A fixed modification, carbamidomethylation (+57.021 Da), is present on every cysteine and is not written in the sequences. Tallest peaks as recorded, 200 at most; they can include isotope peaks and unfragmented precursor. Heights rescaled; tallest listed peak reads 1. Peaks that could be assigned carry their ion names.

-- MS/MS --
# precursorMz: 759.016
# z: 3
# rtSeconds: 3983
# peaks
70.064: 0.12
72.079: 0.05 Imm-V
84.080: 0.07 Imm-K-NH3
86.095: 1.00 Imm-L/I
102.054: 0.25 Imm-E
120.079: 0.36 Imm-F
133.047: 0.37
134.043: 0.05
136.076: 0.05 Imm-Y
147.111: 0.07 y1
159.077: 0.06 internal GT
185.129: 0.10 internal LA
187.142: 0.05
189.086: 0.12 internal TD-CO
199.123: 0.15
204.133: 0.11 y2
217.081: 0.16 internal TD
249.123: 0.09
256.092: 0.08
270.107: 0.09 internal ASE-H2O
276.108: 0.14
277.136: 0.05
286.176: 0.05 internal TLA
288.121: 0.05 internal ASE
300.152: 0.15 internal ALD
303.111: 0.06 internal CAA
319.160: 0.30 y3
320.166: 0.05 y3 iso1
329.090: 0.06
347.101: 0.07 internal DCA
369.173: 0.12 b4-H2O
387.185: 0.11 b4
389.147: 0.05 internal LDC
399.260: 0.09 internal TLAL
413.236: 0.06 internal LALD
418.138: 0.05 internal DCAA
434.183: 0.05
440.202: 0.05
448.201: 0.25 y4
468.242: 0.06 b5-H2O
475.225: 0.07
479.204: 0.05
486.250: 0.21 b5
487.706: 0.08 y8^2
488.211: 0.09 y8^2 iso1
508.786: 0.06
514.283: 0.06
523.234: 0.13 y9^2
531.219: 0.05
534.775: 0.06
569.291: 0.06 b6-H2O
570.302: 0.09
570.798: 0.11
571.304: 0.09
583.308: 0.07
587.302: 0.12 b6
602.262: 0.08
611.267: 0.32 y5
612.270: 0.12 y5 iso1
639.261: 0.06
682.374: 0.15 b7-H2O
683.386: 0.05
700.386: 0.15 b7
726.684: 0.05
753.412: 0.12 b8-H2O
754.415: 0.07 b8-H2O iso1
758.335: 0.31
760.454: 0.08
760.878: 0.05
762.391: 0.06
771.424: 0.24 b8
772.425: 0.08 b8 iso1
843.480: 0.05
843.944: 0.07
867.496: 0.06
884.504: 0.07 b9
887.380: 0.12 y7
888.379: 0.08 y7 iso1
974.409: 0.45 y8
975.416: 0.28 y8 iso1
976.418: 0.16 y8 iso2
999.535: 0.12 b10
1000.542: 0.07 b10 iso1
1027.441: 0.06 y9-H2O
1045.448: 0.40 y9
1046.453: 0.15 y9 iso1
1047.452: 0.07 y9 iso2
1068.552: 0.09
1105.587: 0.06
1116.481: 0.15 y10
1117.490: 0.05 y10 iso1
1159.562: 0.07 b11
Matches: {"LGTDVTLALDCAASEFYEDGK": "confident, 99%"}
Mods: only the fixed ones | Calculated monoisotopic mass: 2274.0362 Da | Matched intensity: 73% | Bonds covered: 16 of 20 | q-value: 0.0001 | From protein: Enolase (eno, A0A7L9GMD1) | Protein positions: 237-257

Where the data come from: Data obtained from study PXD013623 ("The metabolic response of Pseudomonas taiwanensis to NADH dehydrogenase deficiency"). organism=Pseudomonas taiwanensis. The sample: strain: VLB120; material: cells. Enzyme: trypsin. The instrument used was 6550 iFunnel Q-TOF LC/MS.